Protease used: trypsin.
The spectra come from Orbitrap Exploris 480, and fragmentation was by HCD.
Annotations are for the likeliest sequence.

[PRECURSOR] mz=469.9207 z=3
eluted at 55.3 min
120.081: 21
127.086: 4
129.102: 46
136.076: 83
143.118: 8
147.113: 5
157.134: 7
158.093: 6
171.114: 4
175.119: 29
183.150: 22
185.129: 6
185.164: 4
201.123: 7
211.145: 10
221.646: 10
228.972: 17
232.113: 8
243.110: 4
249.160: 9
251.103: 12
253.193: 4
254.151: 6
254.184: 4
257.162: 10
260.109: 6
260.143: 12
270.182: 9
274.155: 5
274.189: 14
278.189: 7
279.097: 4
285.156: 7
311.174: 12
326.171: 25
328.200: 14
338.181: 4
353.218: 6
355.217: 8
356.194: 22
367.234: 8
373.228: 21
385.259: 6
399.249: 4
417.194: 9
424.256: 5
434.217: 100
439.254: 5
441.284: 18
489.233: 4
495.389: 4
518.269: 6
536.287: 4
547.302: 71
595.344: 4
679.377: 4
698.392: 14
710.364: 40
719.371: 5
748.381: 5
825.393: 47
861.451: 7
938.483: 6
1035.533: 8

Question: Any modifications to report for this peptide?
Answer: Yep: carbamidomethylation on C9.

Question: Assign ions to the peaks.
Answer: 175.12 (y1+); 274.19 (y2+); 434.22 (y3+); 547.30 (y4+); 274.16 (y4++); 710.36 (y5+); 825.39 (y6+); 938.48 (y7+); 1035.53 (y8+); 518.27 (y8++); 260.14 (b2+); 373.23 (b3+); 698.39 (b6+); 861.45 (b7+); 158.09 (y1-NH3+); 257.16 (y2-NH3+); 417.19 (y3-NH3+); 355.22 (b3-H2O+); 183.15 (internal-IP-CO); 211.15 (internal-IP); 232.11 (internal-C(cam)V-CO); 251.10 (internal-DY-CO); 260.11 (internal-C(cam)V); 279.10 (internal-DY); 326.17 (internal-PLD); 439.25 (internal-IPLD); 489.23 (internal-PLDY); 136.08 (immonium Y)

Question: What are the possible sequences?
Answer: MKIPLDYLC(cam)VR (prob. 0.98)

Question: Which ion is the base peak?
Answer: m/z: 434.217 | Ion: y3+ | Description: the last 3 residues (CVR), charge 1+

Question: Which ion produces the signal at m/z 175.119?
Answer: m/z 175.119 = y1+; the last residue (R), charge 1+.